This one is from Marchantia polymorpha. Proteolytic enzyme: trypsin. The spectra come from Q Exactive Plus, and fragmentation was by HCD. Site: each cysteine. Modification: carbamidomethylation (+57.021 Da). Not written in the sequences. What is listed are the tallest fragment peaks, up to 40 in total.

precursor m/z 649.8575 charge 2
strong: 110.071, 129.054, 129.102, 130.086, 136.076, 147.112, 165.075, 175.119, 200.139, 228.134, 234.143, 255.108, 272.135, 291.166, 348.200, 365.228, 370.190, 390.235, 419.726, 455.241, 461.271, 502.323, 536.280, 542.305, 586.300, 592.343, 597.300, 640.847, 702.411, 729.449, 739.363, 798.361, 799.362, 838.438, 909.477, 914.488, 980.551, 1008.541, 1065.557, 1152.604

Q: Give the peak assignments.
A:
147.112: y1 +K
234.143: y2 +S
291.166: y3 +G
390.235: y4 +V
461.271: y5 +A
702.411: y8 +AAV
914.488: y10 +PD
592.343: y12++ +RI
272.135: b2 +DR
597.300: b5 +IPD
739.363: b7 +AA
370.190: b7++
838.438: b8 +V
419.726: b8++
909.477: b9 +A
455.241: b9++
1008.541: b10 +V
1065.557: b11 +G
1152.604: b12 +S
129.102: y1-H2O
130.086: y1-NH3
255.108: b2-NH3
980.551: a10
640.847: prec-H2O++
228.134: AVG internal

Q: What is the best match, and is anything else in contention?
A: DRIPDAAVAVGSK
Confidence in the match: 0.99

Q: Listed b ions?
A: b2, b5, b7, b8, b9, b10, b11 and b12.